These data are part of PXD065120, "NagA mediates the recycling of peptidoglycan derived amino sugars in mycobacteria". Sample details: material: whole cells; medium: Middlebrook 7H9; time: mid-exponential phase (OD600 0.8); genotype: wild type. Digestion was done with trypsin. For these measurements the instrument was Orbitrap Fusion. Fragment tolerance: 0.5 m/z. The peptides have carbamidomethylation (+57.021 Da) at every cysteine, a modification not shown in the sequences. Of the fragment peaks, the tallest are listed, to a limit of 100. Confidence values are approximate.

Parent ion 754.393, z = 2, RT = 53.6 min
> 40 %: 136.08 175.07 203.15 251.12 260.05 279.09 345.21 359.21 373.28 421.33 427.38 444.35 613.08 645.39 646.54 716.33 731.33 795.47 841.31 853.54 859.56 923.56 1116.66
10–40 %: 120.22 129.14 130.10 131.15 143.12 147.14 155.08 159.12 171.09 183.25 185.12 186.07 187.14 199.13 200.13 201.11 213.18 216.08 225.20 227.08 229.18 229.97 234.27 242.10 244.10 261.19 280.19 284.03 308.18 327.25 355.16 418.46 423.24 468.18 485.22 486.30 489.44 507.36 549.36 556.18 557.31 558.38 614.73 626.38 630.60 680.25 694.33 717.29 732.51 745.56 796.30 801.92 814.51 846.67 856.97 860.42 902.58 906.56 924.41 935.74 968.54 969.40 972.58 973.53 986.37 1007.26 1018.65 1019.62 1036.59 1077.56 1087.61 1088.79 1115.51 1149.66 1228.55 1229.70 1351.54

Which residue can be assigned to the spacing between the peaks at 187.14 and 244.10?
Gap of 56.96 observed, consistent with residue mass 57.02 for glycine (G).

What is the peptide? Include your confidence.
VSGDLLQTSAIM(+15.99)TR (confidence 99%)

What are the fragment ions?
m/z 159.12: a2
m/z 175.07: y1
m/z 187.14: b2
m/z 216.08: a3
m/z 244.10: b3
m/z 359.21: b4
m/z 423.24: y3
m/z 694.33: y6
m/z 745.56: precursor-H2O++
m/z 795.47: y7
m/z 796.30: y7 isotope
m/z 814.51: b8
m/z 923.56: y8
m/z 924.41: y8 isotope
m/z 972.58: b10
m/z 1036.59: y9
m/z 1149.66: y10

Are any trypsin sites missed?
Count: 0.

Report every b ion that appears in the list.
b2, b3, b4, b8 and b10.